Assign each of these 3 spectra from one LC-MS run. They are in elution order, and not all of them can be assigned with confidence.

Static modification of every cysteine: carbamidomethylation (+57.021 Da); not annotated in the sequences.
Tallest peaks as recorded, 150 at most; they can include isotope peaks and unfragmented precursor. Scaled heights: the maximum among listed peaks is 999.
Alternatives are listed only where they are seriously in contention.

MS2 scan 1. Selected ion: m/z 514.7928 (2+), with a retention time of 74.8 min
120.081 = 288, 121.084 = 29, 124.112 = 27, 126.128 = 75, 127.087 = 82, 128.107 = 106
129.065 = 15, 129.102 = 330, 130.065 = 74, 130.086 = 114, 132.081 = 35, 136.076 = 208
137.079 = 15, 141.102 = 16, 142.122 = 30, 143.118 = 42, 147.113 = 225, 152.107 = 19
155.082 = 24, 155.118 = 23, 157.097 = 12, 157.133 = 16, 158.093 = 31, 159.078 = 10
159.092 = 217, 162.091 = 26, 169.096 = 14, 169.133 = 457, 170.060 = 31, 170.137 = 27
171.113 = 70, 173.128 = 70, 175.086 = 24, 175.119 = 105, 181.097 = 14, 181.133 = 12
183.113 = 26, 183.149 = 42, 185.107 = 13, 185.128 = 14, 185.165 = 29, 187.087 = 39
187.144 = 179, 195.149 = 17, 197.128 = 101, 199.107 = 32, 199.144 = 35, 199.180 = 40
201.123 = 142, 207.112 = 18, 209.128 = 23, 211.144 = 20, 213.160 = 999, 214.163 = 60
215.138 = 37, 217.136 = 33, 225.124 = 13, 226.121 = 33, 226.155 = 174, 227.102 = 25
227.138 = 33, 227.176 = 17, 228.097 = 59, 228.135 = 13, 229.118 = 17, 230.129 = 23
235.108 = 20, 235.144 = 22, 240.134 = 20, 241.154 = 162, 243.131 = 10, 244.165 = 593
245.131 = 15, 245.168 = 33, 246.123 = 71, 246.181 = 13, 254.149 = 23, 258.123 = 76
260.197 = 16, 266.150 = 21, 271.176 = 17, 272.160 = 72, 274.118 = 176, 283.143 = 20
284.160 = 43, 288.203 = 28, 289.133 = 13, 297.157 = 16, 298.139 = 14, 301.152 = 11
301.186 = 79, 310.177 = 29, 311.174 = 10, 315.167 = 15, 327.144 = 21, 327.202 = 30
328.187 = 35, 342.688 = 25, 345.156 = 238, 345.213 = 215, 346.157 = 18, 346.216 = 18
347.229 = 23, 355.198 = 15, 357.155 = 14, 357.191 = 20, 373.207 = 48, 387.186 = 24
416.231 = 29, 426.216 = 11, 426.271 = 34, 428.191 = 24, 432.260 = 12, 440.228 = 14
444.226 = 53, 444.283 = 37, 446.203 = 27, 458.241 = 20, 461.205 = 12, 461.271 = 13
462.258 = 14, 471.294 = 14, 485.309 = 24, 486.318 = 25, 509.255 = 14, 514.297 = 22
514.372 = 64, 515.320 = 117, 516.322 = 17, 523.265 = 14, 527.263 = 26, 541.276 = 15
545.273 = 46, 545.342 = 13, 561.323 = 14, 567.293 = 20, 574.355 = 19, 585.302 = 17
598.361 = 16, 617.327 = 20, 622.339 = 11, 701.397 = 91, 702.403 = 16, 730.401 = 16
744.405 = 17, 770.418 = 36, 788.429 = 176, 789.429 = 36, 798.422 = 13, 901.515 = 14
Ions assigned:
mz,ion
147.113,y1
244.165,y2
345.213,y3
444.283,y4
701.397,y6
788.429,y7
901.515,y8
241.154,b2
328.187,b3
585.302,b5
129.102,y1-H2O
130.086,y1-NH3
226.155,y2-H2O
227.138,y2-NH3
327.202,y3-H2O
426.271,y4-H2O
342.688,y6-NH3++
770.418,y7-H2O
310.177,b3-H2O
567.293,b5-H2O
213.160,a2
254.149,internal AVT-H2O
272.160,internal AVT
327.144,internal SWA-H2O
345.156,internal SWA
357.191,internal WAV
444.226,internal SWAV
458.241,internal LSWA
159.092,imm(W)
214.163,a2 M+1
245.168,y2 M+1
346.157,internal SWA M+1
346.216,y3 M+1
702.403,y6 M+1
789.429,y7 M+1
ID: (+26.02)-TLSWAVTPK 80%; alternatively something else 20%
Observed mass: 1027.571 Da

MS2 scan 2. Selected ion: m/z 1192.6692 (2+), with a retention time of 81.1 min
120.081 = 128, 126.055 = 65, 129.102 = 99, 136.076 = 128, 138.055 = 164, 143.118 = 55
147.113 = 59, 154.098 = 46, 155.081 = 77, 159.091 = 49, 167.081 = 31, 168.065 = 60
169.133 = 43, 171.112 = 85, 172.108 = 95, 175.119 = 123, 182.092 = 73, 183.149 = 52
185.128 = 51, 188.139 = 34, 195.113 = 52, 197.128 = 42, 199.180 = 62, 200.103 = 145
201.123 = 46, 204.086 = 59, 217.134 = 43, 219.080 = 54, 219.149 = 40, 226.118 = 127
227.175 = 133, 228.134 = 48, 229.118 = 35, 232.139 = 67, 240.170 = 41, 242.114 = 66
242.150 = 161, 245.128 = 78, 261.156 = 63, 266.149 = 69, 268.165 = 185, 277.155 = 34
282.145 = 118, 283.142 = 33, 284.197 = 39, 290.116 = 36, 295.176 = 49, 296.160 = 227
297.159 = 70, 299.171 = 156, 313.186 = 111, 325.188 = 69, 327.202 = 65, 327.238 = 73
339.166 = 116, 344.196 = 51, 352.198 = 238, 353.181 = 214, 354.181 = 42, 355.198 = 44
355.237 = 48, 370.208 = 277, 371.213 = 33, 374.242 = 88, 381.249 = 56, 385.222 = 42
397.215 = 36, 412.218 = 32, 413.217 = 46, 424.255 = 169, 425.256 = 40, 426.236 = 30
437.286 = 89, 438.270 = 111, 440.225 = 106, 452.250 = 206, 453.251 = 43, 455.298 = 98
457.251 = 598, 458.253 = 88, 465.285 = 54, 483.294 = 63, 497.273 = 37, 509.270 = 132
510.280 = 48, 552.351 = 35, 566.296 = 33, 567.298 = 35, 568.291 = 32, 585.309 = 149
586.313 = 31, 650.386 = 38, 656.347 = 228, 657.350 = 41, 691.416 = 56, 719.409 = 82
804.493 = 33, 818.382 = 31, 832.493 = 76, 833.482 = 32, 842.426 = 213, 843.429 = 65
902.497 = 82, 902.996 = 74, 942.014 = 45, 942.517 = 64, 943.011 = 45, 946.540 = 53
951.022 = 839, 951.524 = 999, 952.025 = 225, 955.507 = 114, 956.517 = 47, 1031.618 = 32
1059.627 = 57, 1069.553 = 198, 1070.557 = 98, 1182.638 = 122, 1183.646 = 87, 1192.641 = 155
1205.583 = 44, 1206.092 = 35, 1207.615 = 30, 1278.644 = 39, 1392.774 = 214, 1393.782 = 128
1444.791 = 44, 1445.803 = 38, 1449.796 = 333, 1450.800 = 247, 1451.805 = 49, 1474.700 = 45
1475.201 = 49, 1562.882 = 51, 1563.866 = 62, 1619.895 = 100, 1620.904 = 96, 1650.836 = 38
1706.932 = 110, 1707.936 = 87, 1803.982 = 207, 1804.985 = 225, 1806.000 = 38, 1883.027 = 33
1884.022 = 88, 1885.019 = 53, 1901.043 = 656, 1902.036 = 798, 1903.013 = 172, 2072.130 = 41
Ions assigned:
mz,ion
175.119,y1
232.139,y2
457.251,y4
585.309,y5
656.347,y6
842.426,y7
955.507,y8
1069.553,y9
1182.638,y10
1392.774,y12
1449.796,y13
1562.882,y14
1619.895,y15
1706.932,y16
1803.982,y17
902.497,y17++
1901.043,y18
951.022,y18++
200.103,b2
313.186,b3
370.208,b4
483.294,b5
440.225,y4-NH3
1883.027,y18-H2O
1884.022,y18-NH3
942.014,y18-H2O++
942.517,y18-NH3++
182.092,b2-H2O
295.176,b3-H2O
296.160,b3-NH3
352.198,b4-H2O
353.181,b4-NH3
465.285,b5-H2O
172.108,a2
455.298,a5
143.118,internal LG-CO
155.081,internal GP
171.112,internal LG
185.128,internal AL
195.113,internal PP
199.180,internal LL-CO
226.118,internal QP
227.175,internal LL
228.134,internal LN
242.114,internal PSG
242.150,internal ALG
268.165,internal GLP
282.145,internal PPS
283.142,internal PQG
284.197,internal LGL
325.188,internal GLGP
339.166,internal PPSG
355.198,internal PSGL
381.249,internal LGLP
412.218,internal PSGLG
438.270,internal PLLN
452.250,internal PPSGL
509.270,internal PPSGLG
159.091,imm(W)
354.181,b4-NH3 M+1
371.213,b4 M+1
453.251,internal PPSGL M+1
458.253,y4 M+1
586.313,y5 M+1
657.350,y6 M+1
843.429,y7 M+1
902.996,y17++ M+1
943.011,y18-NH3++ M+1
951.524,y18++ M+1
952.025,y18++ M+2
956.517,y8 M+1
1070.557,y9 M+1
1183.646,y10 M+1
1393.782,y12 M+1
1450.800,y13 M+1
1451.805,y13 M+2
1620.904,y15 M+1
1707.936,y16 M+1
1804.985,y17 M+1
1806.000,y17 M+2
1885.019,y18-NH3 M+1
1902.036,y18 M+1
ID: QALGLPPSGLGPLLNLWAQPQGR with an M+1 precursor 99%
Molecular formula: C109H175N31O29 | Theoretical neutral mass: 2382.3172 Da | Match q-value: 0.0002 | Observed mass: 2383.324 Da (M+1 peak) | Residues the ladder does not order: Q1-A2, P12-L13, P20-Q21

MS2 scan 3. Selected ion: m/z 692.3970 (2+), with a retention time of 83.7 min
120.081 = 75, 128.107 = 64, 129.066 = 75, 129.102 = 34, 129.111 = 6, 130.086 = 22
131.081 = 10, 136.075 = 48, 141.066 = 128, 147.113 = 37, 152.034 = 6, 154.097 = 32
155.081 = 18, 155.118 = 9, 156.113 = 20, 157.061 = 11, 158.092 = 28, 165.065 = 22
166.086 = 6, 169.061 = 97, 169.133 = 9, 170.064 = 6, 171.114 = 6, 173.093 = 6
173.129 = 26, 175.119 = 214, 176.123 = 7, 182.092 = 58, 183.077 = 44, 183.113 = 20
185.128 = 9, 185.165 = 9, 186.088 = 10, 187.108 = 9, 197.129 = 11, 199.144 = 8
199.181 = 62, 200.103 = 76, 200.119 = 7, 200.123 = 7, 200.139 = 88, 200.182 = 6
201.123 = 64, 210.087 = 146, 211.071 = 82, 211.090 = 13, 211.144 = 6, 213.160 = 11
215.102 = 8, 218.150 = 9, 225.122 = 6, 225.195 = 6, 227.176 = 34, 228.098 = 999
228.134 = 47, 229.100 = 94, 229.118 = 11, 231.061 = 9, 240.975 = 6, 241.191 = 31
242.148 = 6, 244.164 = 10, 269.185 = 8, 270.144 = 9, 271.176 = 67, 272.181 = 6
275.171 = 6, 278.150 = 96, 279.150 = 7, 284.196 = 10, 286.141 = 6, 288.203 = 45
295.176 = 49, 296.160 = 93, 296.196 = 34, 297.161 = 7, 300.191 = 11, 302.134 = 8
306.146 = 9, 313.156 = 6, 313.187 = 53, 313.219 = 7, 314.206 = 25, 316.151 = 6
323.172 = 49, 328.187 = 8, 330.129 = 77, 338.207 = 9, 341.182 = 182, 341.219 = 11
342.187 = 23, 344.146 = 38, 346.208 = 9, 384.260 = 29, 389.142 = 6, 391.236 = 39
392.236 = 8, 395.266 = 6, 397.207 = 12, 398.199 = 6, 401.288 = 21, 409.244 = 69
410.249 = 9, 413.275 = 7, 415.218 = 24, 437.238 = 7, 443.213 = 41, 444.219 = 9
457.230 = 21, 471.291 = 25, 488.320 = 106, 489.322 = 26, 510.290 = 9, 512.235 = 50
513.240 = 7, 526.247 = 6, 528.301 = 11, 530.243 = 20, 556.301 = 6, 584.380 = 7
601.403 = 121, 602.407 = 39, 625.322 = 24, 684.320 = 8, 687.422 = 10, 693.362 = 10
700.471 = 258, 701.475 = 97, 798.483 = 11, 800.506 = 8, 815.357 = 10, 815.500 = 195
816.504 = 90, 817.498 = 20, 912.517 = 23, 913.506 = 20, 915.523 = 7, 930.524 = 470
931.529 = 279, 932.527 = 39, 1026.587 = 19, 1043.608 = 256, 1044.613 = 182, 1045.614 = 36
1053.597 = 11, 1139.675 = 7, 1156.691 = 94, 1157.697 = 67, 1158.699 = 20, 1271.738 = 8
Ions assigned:
mz,ion
175.119,y1
288.203,y2
401.288,y3
488.320,y4
601.403,y5
700.471,y6
815.500,y7
930.524,y8
1043.608,y9
1156.691,y10
228.098,b2
341.182,b3
684.320,b6
158.092,y1-NH3
271.176,y2-NH3
384.260,y3-NH3
471.291,y4-NH3
584.380,y5-NH3
912.517,y8-H2O
913.506,y8-NH3
1026.587,y9-NH3
1139.675,y10-NH3
210.087,b2-H2O
211.071,b2-NH3
323.172,b3-H2O
437.238,b4-NH3
200.103,a2
313.187,a3
173.129,internal IS-CO
183.113,internal IS-H2O
185.165,internal VI-CO
187.108,internal DV-CO
199.181,internal LI-CO
200.139,internal NL-CO
201.123,internal IS
213.160,internal VI
215.102,internal DV
227.176,internal LI
228.134,internal NL
229.118,internal ID
231.061,internal DD
296.196,internal ISL-H2O
300.191,internal VIS
314.206,internal ISL
328.187,internal DVI
330.129,internal DDV
341.219,internal NLI
344.146,internal IDD
413.275,internal VISL
415.218,internal DVIS
443.213,internal IDDV
457.230,internal LIDD
176.123,y1 M+1
211.090,b2-H2O M+1
229.100,b2 M+1
272.181,y2-NH3 M+1
342.187,b3 M+1
444.219,internal IDDV M+1
489.322,y4 M+1
602.407,y5 M+1
701.475,y6 M+1
816.504,y7 M+1
931.529,y8 M+1
932.527,y8 M+2
1044.613,y9 M+1
1045.614,y9 M+2
1157.697,y10 M+1
1158.699,y10 M+2
ID: (+42.01)-ANLIDDVISLIR 85%; alternatively something else 15%
Molecular formula: C61H106N16O20 | Theoretical neutral mass: 1382.7769 Da | Precursor mass error: +1.8 ppm | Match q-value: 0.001 | Observed mass: 1382.779 Da | Residues the ladder does not order: A1-N2

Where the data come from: The sample was digested using trypsin. MS/MS acquired on Q Exactive.